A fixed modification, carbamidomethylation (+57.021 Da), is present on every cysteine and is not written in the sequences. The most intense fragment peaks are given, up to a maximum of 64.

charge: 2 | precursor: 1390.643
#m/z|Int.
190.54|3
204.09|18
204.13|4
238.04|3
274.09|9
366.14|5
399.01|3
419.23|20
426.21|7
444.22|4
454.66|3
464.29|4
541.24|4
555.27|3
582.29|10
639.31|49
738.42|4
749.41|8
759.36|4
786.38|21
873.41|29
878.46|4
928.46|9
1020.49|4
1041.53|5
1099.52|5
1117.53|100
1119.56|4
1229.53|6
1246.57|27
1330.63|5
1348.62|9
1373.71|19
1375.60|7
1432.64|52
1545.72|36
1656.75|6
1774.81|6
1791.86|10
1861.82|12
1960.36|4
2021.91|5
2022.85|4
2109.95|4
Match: IGWSLDSCSTQLGEEPFSFGYGGTGK
Confidence: 0.99
PTMs: only the fixed ones | Formula: C123H178N30O42S | Monoisotopic mass: 2779.2436 Da | Matched intensity: 74% | Bond coverage: 15 of 25 | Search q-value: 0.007 | Species: Danio rerio | Residues the ladder does not order: I1-S4, L5-S7, C8-S9, T10-Q11, G22-T24, G25-K26
Labelled peaks:
204.13	y2
419.23	y5
582.29	y6
639.31	y7
786.38	y8
873.41	y9
1020.49	y10
1117.53	y11
1246.57	y12
1375.60	y13
1432.64	y14
1545.72	y15
1774.81	y17
2021.91	y19
444.22	b4
759.36	b7
1348.62	b12
1099.52	y11-H2O
1229.53	y12-NH3
1656.75	y16-NH3
426.21	b4-H2O
1330.63	b12-H2O

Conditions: Taxonomy: Danio rerio. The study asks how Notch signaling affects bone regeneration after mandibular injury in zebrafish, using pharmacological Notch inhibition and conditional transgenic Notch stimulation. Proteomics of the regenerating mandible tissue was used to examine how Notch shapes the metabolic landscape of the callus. The sample: material: regenerating mandible tissue. Enzyme: trypsin. The measurements were made on Q Exactive HF. Fragment peaks have been charge-reduced to 1+ wherever their charge could be determined.